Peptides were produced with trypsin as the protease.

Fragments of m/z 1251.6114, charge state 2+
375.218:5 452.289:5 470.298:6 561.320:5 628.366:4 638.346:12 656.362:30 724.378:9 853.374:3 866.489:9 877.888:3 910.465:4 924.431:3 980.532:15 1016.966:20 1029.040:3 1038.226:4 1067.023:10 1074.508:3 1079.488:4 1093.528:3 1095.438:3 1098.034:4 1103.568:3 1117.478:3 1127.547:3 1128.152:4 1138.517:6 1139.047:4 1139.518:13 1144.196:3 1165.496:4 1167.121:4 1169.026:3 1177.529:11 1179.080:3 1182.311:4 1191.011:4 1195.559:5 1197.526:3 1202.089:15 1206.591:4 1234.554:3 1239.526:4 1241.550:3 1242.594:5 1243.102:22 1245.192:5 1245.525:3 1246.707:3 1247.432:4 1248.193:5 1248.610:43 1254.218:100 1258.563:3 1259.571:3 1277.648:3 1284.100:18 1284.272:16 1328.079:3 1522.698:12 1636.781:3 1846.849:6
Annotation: {"y2+": 375.218, "y4+": 724.378, "y10+": 1522.698, "y13+": 1846.849, "y15++": 1016.966, "y18++": 1138.517, "b5+": 470.298, "b7+": 656.362, "b9+": 866.489, "b10+": 980.532, "b13+": 1277.648, "b5-H2O+": 452.289, "b7-H2O+": 638.346, "parent-H2O++": 1242.594, "parent-NH3++": 1243.102}
Top candidate: ILGSVGEPINPEAWEWYWK[Succinyl]K - very low, 20% or ILGSVGEPINPEAWEWYWKK[Succinyl] - very low, 10%